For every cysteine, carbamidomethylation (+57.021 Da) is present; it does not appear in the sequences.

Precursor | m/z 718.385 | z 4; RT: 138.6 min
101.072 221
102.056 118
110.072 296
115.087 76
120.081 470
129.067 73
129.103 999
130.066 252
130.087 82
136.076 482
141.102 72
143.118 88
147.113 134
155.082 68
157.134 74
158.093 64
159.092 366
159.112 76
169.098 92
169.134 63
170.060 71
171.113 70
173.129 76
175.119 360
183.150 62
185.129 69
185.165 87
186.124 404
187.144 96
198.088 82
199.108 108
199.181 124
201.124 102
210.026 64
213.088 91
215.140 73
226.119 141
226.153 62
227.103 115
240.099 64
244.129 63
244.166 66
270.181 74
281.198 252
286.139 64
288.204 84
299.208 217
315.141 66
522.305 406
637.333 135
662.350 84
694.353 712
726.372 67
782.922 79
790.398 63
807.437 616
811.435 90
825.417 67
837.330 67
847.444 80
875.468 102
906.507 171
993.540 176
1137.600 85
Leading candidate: GKLPESPKRAEEIWQQSVIGDYLAR (probable)
Elemental formula: C128H204N36O39 | Bond coverage: 11 of 24 | Protein match: Nucleolar transcription factor 1 (UBTF, P17480) | Protein positions: 479-503 | Residues whose order the peaks leave open: G1-K2, P4-W14, Y22-A24
Matched peaks:
101.072  immonium Q
102.056  immonium E
136.076  immonium Y
141.102  b3-H2O++
143.118  IG-CO internal
157.134  LA-CO internal
158.093  y1-NH3
159.092  immonium W
169.098  b2-NH3
171.113  IG internal
175.119  y1
185.129  LA internal
186.124  b2
199.108  PE-CO internal
226.153  PK internal
227.103  PE internal
270.181  VIG internal
281.198  b3-H2O
286.139  IGD internal
299.208  b3
522.305  y4
637.333  y5
694.353  y6
807.437  y7
811.435  b14++
875.468  b15++
906.507  y8
993.540  y9

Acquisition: The analysed material came from Homo sapiens. Conditions of this sample: material: peripheral blood mononuclear cells; treatment: untreated control; extract: nuclear proteins; method: Q Exactive LC-MS/MS. enzyme=trypsin. Fragmentation used: HCD.